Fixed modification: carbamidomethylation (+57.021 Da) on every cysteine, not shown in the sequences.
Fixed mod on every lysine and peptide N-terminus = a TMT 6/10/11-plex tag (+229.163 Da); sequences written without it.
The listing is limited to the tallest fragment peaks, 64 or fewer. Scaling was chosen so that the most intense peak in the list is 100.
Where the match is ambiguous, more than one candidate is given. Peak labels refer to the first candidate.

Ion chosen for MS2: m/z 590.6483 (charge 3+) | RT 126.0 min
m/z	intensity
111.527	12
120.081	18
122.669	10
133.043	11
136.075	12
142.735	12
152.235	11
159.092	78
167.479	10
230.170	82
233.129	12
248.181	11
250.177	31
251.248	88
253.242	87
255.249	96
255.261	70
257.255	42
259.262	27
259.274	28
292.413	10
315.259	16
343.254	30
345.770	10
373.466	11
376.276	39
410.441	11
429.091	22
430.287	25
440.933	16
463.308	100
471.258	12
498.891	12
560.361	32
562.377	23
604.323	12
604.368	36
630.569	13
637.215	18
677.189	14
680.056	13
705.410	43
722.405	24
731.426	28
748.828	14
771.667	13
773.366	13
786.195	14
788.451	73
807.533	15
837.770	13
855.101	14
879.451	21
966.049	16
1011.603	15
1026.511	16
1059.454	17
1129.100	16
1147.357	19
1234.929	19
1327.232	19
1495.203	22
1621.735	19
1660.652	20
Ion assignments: {"463.308": "y2", "230.170": "tag ion", "159.092": "immonium W", "705.410": "b4", "376.276": "y1", "604.368": "b3", "560.361": "y3", "343.254": "b1", "879.451": "y6", "120.081": "immonium F", "315.259": "a1"}
Interpretation: IFNTWM[+15.9949]GDPSK - almost certain
Mods: oxidation on M6; Calculated monoisotopic mass: 1768.9224 Da; Precursor error: +0.4 ppm; Share of listed intensity explained: 29%; Bonds covered: 7 of 10; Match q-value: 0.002; Observed mass: 1768.923 Da; Order not shown by the fragments: F2-N3, M6-D8
Another precursor seems to contribute: ISPFGGPYCVSK/3 at m/z 590.66, with b2 430.287, y3 562.377, y4 722.405, b5 731.426, b6 788.451

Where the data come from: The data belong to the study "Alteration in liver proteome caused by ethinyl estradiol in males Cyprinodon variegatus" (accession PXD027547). Derived from Cyprinodon variegatus. Sample details: run type: fraction series; material: liver; sex: male; TMT mix: 5 ethinyl estradiol 100 ng/L pools and 5 solvent control (DMSO) pools; time: 7 days exposure. Peptides were produced with trypsin as the protease. Instrument used: LTQ Orbitrap Elite.